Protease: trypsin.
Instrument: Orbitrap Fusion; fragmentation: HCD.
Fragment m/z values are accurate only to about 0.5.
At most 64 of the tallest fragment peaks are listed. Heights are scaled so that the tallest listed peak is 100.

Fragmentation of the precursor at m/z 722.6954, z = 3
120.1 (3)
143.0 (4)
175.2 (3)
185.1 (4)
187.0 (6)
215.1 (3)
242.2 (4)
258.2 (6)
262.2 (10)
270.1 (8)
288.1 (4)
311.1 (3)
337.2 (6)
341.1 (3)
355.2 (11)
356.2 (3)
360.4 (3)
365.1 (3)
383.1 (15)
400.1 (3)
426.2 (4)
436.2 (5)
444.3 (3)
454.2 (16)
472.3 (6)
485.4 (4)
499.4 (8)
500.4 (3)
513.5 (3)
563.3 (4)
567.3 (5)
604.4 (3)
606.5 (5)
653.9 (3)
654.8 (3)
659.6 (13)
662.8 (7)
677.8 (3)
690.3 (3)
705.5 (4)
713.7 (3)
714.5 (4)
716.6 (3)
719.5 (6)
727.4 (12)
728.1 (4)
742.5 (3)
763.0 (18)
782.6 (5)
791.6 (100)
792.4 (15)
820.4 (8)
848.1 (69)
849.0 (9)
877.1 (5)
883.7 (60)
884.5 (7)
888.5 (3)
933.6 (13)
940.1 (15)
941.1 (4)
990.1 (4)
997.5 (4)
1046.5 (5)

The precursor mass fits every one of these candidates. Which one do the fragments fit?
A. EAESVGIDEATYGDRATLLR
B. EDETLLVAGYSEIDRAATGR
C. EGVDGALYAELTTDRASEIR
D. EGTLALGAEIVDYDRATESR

D fits best. The b and y ion matches total 5 for A, 1 for B, 8 for C and 21 for D.

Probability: 99%
Fragment matches:
y1+	175.2
b2+	187.0
y2+	262.2
b3-H2O+	270.1
b3+	288.1
b4-H2O+	383.1
b5-H2O+	454.2
b5+	472.3
y5+	563.3
b6-H2O+	567.3
y10++	606.5
y11++	662.8
y6+	719.5
y12++	727.4
y13++	763.0
y14++	791.6
y15++	848.1
y16++	883.7
b17++	888.5
y17++	940.1
y8+	997.5